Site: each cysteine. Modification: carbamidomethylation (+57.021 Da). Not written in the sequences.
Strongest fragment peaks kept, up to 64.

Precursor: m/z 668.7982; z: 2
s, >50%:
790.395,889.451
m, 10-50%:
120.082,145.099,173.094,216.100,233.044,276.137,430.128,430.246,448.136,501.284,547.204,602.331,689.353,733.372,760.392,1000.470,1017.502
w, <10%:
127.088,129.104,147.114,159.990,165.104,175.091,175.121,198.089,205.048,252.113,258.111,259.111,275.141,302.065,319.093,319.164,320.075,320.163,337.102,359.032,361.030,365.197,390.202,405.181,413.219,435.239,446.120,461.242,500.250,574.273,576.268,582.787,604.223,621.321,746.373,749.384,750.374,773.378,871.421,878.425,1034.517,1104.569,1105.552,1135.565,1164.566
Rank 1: CASQ[Deamidated]VGMTAPGTR
Certainty: 0.50
Alternatives: CASQVGMTAPGTR at M+1 (0.40)
Explained peaks (top candidate):
175.121,y(1)
430.246,y(4)
501.284,y(5)
602.331,y(6)
733.372,y(7)
790.395,y(8)
1105.552,y(11)
413.219,y(4)-NH3

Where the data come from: The sample comes from Homo sapiens. Peptides were generated by digestion with trypsin. The fragmentation method was HCD.